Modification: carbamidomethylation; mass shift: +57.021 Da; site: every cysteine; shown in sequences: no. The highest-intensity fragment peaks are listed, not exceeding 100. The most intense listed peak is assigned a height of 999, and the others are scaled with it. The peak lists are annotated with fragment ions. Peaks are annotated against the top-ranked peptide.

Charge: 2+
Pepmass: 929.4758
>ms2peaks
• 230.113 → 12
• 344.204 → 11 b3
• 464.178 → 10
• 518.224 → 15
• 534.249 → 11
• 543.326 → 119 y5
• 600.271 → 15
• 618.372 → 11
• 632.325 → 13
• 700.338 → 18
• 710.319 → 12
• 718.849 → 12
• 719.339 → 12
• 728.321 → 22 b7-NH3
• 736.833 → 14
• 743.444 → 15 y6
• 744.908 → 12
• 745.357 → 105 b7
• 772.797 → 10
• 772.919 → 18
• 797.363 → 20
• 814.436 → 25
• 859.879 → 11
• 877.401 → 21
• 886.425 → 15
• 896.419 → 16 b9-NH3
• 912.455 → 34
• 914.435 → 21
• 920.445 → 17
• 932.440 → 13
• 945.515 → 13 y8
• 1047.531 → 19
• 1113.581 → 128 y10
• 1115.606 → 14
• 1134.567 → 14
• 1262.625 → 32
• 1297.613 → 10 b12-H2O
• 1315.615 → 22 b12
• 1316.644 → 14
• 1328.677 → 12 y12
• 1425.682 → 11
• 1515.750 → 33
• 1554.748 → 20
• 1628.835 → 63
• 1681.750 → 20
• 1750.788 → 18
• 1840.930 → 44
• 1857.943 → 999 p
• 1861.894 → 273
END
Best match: VMLGETNPADSK[+72.0211]PGTIR (tentative, 40%)

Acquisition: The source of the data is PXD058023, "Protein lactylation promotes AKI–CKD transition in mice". This sample is of Mus musculus origin. Digestion protease: trypsin. Analysis was carried out on timsTOF Pro. Where isotope peaks gave a fragment's charge, it was converted to its singly charged m/z.